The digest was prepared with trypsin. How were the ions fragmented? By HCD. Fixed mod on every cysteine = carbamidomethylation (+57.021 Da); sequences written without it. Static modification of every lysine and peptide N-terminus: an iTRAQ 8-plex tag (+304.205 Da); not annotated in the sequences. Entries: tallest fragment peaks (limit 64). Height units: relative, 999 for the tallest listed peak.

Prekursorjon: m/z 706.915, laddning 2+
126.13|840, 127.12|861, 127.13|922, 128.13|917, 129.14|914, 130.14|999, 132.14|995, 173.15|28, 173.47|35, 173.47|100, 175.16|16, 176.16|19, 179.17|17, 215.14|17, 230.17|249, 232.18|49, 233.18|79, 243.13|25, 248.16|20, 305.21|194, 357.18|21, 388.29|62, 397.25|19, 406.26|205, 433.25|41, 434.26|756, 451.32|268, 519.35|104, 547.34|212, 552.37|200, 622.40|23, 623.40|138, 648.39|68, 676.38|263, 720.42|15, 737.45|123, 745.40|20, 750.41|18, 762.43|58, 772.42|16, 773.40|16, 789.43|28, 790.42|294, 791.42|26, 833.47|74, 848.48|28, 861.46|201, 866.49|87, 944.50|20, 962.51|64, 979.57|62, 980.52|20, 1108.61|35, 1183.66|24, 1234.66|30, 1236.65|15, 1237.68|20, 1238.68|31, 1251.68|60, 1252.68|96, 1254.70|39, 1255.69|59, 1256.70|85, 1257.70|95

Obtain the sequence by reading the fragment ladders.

Precursor neutral mass is 1411.815 Da (m/z 706.915, charge state 2+).

From the C-terminus, the y series, with water plus one proton (19.018) as its origin:
y1 451.32: +432.30 = K(+304.21)
y2 552.37: +101.05 = T
y3 623.40: +71.03 = A
y4 737.45: +114.05 = N
y5 866.49: +129.04 = E
y6 979.57: +113.08 = L/I
Gap from the last y ion to MH+: 433.25 = E with the terminal +304.21

b series | from N-terminus | start H+ (1.007):
b1 434.26: +433.25 = E with the terminal +304.21
b2 547.34: +113.08 = L/I
b3 676.38: +129.04 = E
b4 790.42: +114.04 = N
b5 861.46: +71.04 = A
b6 962.51: +101.05 = T
The gap from the last b ion to the whole peptide (MH+, less water) is 432.30, which corresponds to K(+304.21)

Match: EIENATK, calculated mass 1411.813 Da. Note that the steps do not separate L from I.

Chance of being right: 0.99
Annotated peaks:
451.32: y1 +K
552.37: y2 +T
623.40: y3 +A
737.45: y4 +N
866.49: y5 +E
979.57: y6 +I
434.26: b1 +E
547.34: b2 +I
676.38: b3 +E
790.42: b4 +N
861.46: b5 +A
962.51: b6 +T
720.42: y4-NH3
848.48: y5-H2O
772.42: b4-H2O
773.40: b4-NH3
944.50: b6-H2O
406.26: a1
519.35: a2
648.39: a3
762.43: a4
833.47: a5
357.18: int IEN
305.21: tag ion
791.42: b4 isotope